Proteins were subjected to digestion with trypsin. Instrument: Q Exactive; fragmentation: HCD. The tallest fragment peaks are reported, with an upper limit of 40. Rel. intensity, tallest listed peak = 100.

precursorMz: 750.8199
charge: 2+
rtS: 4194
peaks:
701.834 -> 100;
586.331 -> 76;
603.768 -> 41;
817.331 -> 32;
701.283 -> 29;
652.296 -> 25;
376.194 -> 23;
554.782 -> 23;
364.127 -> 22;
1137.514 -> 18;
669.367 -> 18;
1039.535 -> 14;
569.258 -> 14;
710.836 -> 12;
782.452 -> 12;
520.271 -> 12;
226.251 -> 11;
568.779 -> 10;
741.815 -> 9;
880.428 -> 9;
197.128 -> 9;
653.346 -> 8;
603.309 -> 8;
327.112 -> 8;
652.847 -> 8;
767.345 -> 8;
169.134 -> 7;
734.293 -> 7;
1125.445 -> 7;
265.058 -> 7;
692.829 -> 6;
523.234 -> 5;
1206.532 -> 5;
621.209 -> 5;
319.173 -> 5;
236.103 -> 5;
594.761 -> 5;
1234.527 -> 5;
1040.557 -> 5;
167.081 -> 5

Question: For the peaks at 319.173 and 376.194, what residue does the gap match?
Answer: A residue mass of 57.021, that of glycine (G), matches the observed gap of 57.021.

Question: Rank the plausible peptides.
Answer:
1. VPS(+79.97)PC(+57.02)LT(+79.97)PIGSGR (confidence 99%)

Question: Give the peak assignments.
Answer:
* 169.134 = a2+
* 197.128 = b2+
* 265.058 = PS(+79.97) internal
* 319.173 = y3+
* 364.127 = b3+
* 376.194 = y4+
* 520.271 = y10-H3PO4++
* 523.234 = b5-H3PO4+
* 569.258 = y10++
* 586.331 = y6+
* 603.768 = y11-H3PO4++
* 621.209 = b5+
* 652.296 = y12-H3PO4++
* 669.367 = y7-H3PO4+
* 701.283 = y12++
* 701.834 = p-H3PO4++
* 734.293 = b6+
* 741.815 = p-H2O++
* 767.345 = y7+
* 782.452 = y8-H3PO4+
* 817.331 = b7-H3PO4+
* 880.428 = y8+
* 1039.535 = y10-H3PO4+
* 1125.445 = b9+
* 1137.514 = y10+
* 1206.532 = y11-H3PO4+

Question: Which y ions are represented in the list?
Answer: y3, y4, y6, y7, y8, y10 and y12.

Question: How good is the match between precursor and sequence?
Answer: The error is +0.5 ppm relative to the theoretical m/z of 750.8195.

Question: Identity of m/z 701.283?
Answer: What appears at m/z 701.283 is y12++, namely the last 12 residues (PSPCLTPIGSGR), charge 2+.

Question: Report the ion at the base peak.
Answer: m/z 701.834 corresponds to p-H3PO4++, i.e. the whole peptide after loss of phosphoric acid.